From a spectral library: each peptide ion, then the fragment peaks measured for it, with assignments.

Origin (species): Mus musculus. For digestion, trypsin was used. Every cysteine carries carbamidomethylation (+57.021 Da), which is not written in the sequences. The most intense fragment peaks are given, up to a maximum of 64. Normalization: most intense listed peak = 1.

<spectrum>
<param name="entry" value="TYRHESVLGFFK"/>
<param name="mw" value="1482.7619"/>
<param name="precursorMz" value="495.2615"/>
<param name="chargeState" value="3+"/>
<masses>102.055 110.071 120.081 129.102 130.065 130.086 136.076 143.118 144.081 147.113 157.134 159.092 159.112 171.112 173.129 175.119 185.165 187.108 197.128 212.552 215.138 233.165 234.145 237.123 243.632 254.149 262.119 265.646 276.169 279.642 294.181 302.167 308.153 318.181 330.167 344.164 348.187 365.169 378.674 387.680 414.211 421.220 423.218 428.208 437.214 441.249 478.231 489.589 498.271 513.263 522.266 558.278 589.322 611.354 644.866 687.317 688.379 691.864 710.420 774.352 797.444 845.419 873.420 1043.519</masses>
<heights>0.14 0.14 1.00 0.64 0.04 0.34 0.25 0.04 0.08 0.42 0.04 0.07 0.05 0.03 0.04 0.10 0.04 0.04 0.04 0.05 0.04 0.04 0.16 0.12 0.04 0.04 0.07 0.08 0.05 0.10 0.25 0.05 0.04 0.06 0.09 0.13 0.03 0.04 0.18 0.35 0.08 0.08 0.18 0.10 0.08 0.04 0.04 0.03 0.23 0.07 0.16 0.17 0.03 0.21 0.03 0.04 0.05 0.05 0.06 0.08 0.07 0.04 0.08 0.11</heights>
<ion>"immonium E" "immonium H" "immonium F" "y1-H2O" "" "y1-NH3" "immonium Y" "int LG-CO" "" "y1" "" "" "int SV-CO" "int LG" "" "" "" "int SV" "" "" "" "" "" "a2" "" "" "" "" "y2-H2O" "b4²⁺" "y2" "" "" "int LGF" "" "b5²⁺" "" "" "b6-H2O²⁺" "b6²⁺" "" "b3" "" "b7-H2O²⁺" "b7²⁺" "y3" "" "precursor-NH3³⁺" "y4" "b9-H2O²⁺" "b9²⁺" "b4" "" "y5" "" "b5" "" "y11²⁺" "y6" "b6" "" "" "b7" "b9"</ion>
</spectrum>
Certainty: 0.99

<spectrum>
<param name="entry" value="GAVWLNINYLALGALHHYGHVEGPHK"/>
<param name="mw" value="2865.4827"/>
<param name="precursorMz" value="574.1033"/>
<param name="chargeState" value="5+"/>
<masses>101.071 110.071 120.081 127.086 129.066 129.102 130.065 130.086 136.076 147.113 157.133 159.091 175.086 175.118 183.113 185.128 187.086 200.139 228.134 242.150 249.159 250.118 272.175 277.154 278.114 286.156 300.169 348.192 370.690 391.196 414.213 435.916 438.246 507.586 513.591 527.295 545.280 551.285 567.287 580.782 604.842 612.993 624.311 641.344 649.311 652.865 653.367 666.357 705.844 740.370 760.878 763.516 769.883 804.405 826.425 853.439 860.435 861.943 918.485 962.609 1000.521 1023.494 1057.031 1160.558</masses>
<heights>0.19 0.27 0.34 0.09 0.13 0.19 0.10 0.12 1.00 0.19 0.77 0.61 0.10 0.08 0.20 0.36 0.09 0.39 0.55 0.13 0.22 0.15 0.17 0.13 0.12 0.13 0.09 0.10 0.10 0.10 0.23 0.13 0.20 0.08 0.23 0.11 0.09 0.27 0.16 0.18 0.11 0.12 0.11 0.14 0.29 0.14 0.46 0.11 0.21 0.32 0.09 0.11 0.98 0.11 0.45 0.13 0.15 0.52 0.22 0.22 0.11 0.17 0.09 0.20</heights>
<ion>"a2" "immonium H" "" "" "b2" "y1-H2O" "" "y1-NH3" "immonium Y" "y1" "int LA-CO" "immonium W" "" "" "" "int LA" "" "a3" "b3" "int ALG" "int YL-CO" "int NY-CO" "int WL-CO" "int YL" "int NY" "int VW" "int WL" "int YLA" "" "int INY" "b4" "" "y4" "" "y14³⁺" "b5" "" "y15³⁺" "y5" "y10²⁺" "" "" "b6-NH3" "b6" "y11²⁺" "" "" "y6" "" "" "y14-H2O²⁺" "" "y14²⁺" "" "y15²⁺" "" "y8" "y16²⁺" "y17²⁺" "" "" "y9" "y19²⁺" "y10"</ion>
</spectrum>
Certainty: 0.99